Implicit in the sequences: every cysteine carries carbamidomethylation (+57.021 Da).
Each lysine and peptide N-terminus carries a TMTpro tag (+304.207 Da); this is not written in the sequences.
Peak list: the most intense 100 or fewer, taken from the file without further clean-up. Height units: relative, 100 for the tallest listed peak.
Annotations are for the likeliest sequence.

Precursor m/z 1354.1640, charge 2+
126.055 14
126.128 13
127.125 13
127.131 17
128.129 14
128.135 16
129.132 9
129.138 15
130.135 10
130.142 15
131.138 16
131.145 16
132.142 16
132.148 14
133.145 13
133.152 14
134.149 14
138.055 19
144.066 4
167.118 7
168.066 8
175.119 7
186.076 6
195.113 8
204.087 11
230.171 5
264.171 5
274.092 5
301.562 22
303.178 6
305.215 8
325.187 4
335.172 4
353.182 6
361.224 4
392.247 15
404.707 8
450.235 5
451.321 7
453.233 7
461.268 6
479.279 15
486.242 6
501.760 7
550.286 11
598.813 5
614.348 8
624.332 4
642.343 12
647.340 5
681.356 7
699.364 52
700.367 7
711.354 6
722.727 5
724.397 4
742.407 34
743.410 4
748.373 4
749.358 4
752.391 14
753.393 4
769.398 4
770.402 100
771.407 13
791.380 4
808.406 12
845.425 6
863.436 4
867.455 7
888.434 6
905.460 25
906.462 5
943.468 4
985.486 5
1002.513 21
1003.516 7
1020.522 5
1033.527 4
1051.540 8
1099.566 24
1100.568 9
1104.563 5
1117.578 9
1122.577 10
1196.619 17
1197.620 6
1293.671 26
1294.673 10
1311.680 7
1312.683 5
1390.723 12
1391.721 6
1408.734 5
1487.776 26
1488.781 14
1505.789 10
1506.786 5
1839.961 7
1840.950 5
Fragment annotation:
ion	m/z
y1 +R	175.119
y2 +Q	303.178
b1 +S	392.247
b2 +S	479.279
b3 +Y	642.343
b4 +G	699.364
b5 +A	770.402
b6 +P	867.455
b8 +PS	1051.540
b9 +A	1122.577
y5-98	486.242
y7-98	711.354
y8-98	808.406
y9-98	905.460
y10-98	1002.513
y11-98	1099.566
y12-98	1196.619
y12-98^2	598.813
y13-98	1293.671
y13-98^2	647.340
y14-98	1390.723
y15-98	1487.776
y19-98	1839.961
b2-18	461.268
b3-18	624.332
b4-18	681.356
b5-18	752.391
b8-18	1033.527
b9-18	1104.563
a3	614.348
a5	742.407
int(PP-28)	167.118
int(PP)	195.113
int(APPS)	353.182
int(PPSAP)	450.235
cleaved tag	305.215
reporter	126.128
reporter	127.125
reporter	127.131
reporter	128.129
reporter	128.135
reporter	129.132
reporter	129.138
reporter	130.135
reporter	130.142
reporter	131.138
reporter	131.145
reporter	132.142
reporter	132.148
reporter	133.145
reporter	133.152
reporter	134.149
b4+i	700.367
a5+i	743.410
b5-18+i	753.393
b5+i	771.407
y9-98+i	906.462
y10-98+i	1003.516
y11-98+i	1100.568
y12-98+i	1197.620
y13-98+i	1294.673
y14-98+i	1391.721
y15-98+i	1488.781
y19-98+i	1840.950
Sequences that fit:
1. SSYGAPPSAPPPPPPPPPQGGS(ph)QR	99%
Mods: phosphorylation on S22
Elemental formula: C112[13C]7H181N30[15N]2O38P
Matched intensity: 78%
Bond coverage: 10 of 23
Observed mass: 2706.313 Da

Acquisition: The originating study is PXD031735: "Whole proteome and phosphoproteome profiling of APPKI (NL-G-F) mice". The sample was sourced from Mus musculus. Sample details: material: brain. Enzyme: trypsin. Instrument = Q Exactive HF; fragmentation = HCD.